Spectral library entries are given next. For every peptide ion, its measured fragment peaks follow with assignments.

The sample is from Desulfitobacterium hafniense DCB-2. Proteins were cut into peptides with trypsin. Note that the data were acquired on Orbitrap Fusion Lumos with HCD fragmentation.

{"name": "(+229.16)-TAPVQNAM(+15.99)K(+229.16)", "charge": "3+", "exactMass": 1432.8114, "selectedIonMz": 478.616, "peaks": {"755.4315": 38, "738.4037": 35, "726.4410": [74, "b5"], "708.3978": [40, "y4"], "698.4465": [29, "a5"], "644.3989": [115, "y4-CH4SO"], "639.3857": 39, "638.3831": 27, "627.3718": 45, "598.3818": [338, "b4"], "596.3613": 25, "594.3539": [66, "y3"], "570.3870": [184, "a4"], "530.3555": [141, "y3-CH4SO"], "523.3165": [102, "y2"], "499.3128": [83, "b3"], "495.2924": 46, "475.3488": 30, "468.2819": 25, "467.2977": 25, "459.3173": [217, "y2-CH4SO"], "458.8113": 24, "446.7867": 40, "446.7617": 26, "445.7826": 29, "402.2592": [999, "b2"], "386.2641": 27, "381.2167": 40, "376.2796": [401, "y1"], "374.2640": [72, "a2"], "358.2323": 80, "331.2211": [138, "b1"], "330.2378": 25, "313.2104": 26, "312.6722": 39, "303.2258": [33, "a1"], "301.2466": 45, "273.2147": 25, "265.6812": 30, "252.1003": 29, "250.1602": 72, "248.1497": 27, "243.1109": [31, "internal-QN"], "234.1523": 72, "230.1787": 27, "230.1722": [457, "intact tag"], "230.1627": 39, "226.0843": 55, "225.1002": 27, "218.1518": 50, "188.1611": 26, "178.2525": 66, "176.1612": 27, "175.1205": 100, "173.1511": 40, "173.1301": 24, "158.0939": 41, "138.0562": 26, "136.0769": 43, "114.1287": 26, "110.0723": 139, "102.0559": 31, "101.0718": [93, "Q immonium"], "100.1130": 27}}
Certainty: 0.99

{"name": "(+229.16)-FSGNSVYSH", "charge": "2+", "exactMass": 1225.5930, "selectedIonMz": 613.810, "peaks": {"1071.5375": [55, "b8"], "1053.5292": [44, "b8-H2O"], "1043.5439": [48, "a8"], "984.5067": [175, "b7"], "967.4801": [15, "b7-NH3"], "956.5111": [89, "a7"], "940.5165": 11, "939.4863": 14, "821.4423": [402, "b6"], "820.4564": 28, "804.4196": [21, "b6-NH3"], "803.4318": [73, "b6-H2O"], "793.4474": [283, "a6"], "791.4301": 13, "776.4211": 33, "775.4365": 40, "722.3734": [795, "b5"], "704.3630": [194, "b5-H2O"], "694.3783": [337, "a5"], "692.3621": 17, "678.3822": 20, "660.3713": 11, "635.3407": [421, "b4"], "607.3461": [100, "a4"], "556.3709": 12, "538.3221": 16, "521.2972": [123, "b3"], "503.2860": [13, "b3-H2O"], "493.3022": [17, "a3"], "464.2754": [82, "b2"], "436.2804": [24, "a2"], "406.1759": [84, "y3"], "388.1652": [23, "y3-H2O"], "377.2426": [140, "b1"], "370.1543": 10, "361.6915": 19, "352.6856": 70, "349.2473": [52, "a1"], "347.6934": 11, "328.1284": 17, "318.1740": 13, "259.1060": [13, "internal-SGN"], "251.1042": [12, "internal-YS"], "243.1111": [384, "y2"], "230.1724": [191, "intact tag"], "225.1004": [248, "y2-H2O"], "223.0848": 12, "208.0737": 33, "207.0897": 22, "197.1053": 51, "195.0896": 18, "188.1614": 19, "179.0945": 30, "178.2527": 99, "176.1616": 11, "167.0943": 23, "166.0627": 14, "163.0994": 15, "156.0783": [999, "y1"], "136.0771": [317, "Y immonium"], "116.0718": 13, "110.0724": [507, "H immonium"]}}
Certainty: 0.99

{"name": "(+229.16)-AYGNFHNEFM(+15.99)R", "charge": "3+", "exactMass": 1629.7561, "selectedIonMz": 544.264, "peaks": {"1103.5107": [28, "y9-CH4SO"], "932.4452": [35, "y7-CH4SO"], "796.3477": 32, "785.3759": [241, "y6-CH4SO"], "782.4109": [454, "b5"], "768.3506": 37, "754.4158": [435, "a5"], "737.3911": 24, "712.3147": [90, "y5"], "659.2850": 47, "648.3160": [735, "y5-CH4SO"], "641.8227": 27, "635.3416": [999, "b4"], "633.3085": 28, "631.2894": 126, "614.2628": 36, "607.3466": [258, "a4"], "598.2709": [36, "y4"], "590.3201": 50, "582.2848": [94, "b8++ iso1"], "581.7839": [87, "b8++"], "567.7863": 24, "538.3245": 47, "534.2724": [189, "y4-CH4SO"], "523.2662": 102, "522.9320": [38, "parent-CH4SO+++"], "521.2980": [304, "b3"], "517.2614": [147, "b7++"], "516.3398": 143, "516.2617": 49, "499.3134": 26, "469.2274": [25, "y3"], "464.2758": [163, "b2"], "460.2400": [79, "b6++"], "457.3462": 25, "446.2423": 66, "437.7289": 64, "436.2809": [39, "a2"], "430.2911": 127, "425.1915": [30, "y6++"], "405.2286": [155, "y3-CH4SO"], "402.2957": 38, "393.1920": [102, "y6-CH4SO++"], "391.1652": [43, "internal-NEF"], "388.2019": 44, "317.2057": 50, "301.2105": [161, "b1"], "285.1374": [40, "internal-FH"], "273.2152": [57, "a1"], "258.1587": [46, "y2-CH4SO"], "257.1422": [29, "internal-FH-CO"], "252.1117": [65, "internal-HN"], "244.0953": [74, "internal-NE"], "241.1320": 60, "230.1725": [172, "intact tag"], "216.1239": 33, "201.1003": 36, "175.1207": [165, "y1"], "158.0940": [55, "y1-NH3"], "157.1100": [32, "y1-H2O"], "136.0771": [75, "Y immonium"], "120.0820": [491, "F immonium"], "110.0724": [801, "H immonium"], "100.0880": 35}}
Certainty: 0.99